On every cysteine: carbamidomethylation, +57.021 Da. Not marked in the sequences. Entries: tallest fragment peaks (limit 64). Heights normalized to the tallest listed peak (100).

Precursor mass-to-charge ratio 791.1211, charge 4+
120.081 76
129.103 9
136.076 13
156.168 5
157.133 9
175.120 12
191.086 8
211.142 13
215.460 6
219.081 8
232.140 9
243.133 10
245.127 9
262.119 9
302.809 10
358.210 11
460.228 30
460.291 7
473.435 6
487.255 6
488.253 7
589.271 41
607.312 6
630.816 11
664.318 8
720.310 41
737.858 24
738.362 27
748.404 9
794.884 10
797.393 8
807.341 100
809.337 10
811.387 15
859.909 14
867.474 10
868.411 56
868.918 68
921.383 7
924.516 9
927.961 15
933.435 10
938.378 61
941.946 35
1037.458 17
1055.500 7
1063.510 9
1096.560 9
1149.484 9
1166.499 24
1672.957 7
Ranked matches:
1) FPLYNLGFGHNVDFNFLEVMSMENNGR, probability 99%
Modified residues: none; Precursor mass error: +0.6 ppm; Backbone bonds with an ion: 17 of 26; Source protein: Inter-alpha-trypsin inhibitor heavy chain H1 (ITIH1, P19827); Protein positions: 428-454; Species: Homo sapiens; Neutral mass: 3160.455 Da
Marked peaks: 120.081 is immonium F, 136.076 is immonium Y, 175.120 is y1+, 191.086 is internal MS-CO, 211.142 is internal PL, 219.081 is internal MS, 232.140 is y2+, 243.133 is internal LE, 245.127 is b2+, 262.119 is internal FN, 358.210 is b3+, 460.228 is y4+, 488.253 is internal PLYN, 589.271 is y5+, 630.816 is b11++, 720.310 is y6+, 737.858 is b13++, 738.362 is b13++ iso1, 748.404 is b6+, 807.341 is y7+, 811.387 is b14++, 859.909 is b15-NH3++, 868.411 is b15++, 868.918 is b15++ iso1, 933.435 is b16-NH3++, 938.378 is y8+, 941.946 is b16++, 1037.458 is y9+, 1149.484 is y10-NH3+, 1166.499 is y10+

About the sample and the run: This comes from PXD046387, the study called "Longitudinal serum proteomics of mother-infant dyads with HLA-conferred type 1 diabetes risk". The sample material stems from Homo sapiens. Sample conditions: material: serum; clinical group: HLA-conferred type 1 diabetes risk; time: time of delivery. The enzyme used for digestion was trypsin. The mass spectrometer used was Q Exactive HF, with HCD as the fragmentation method.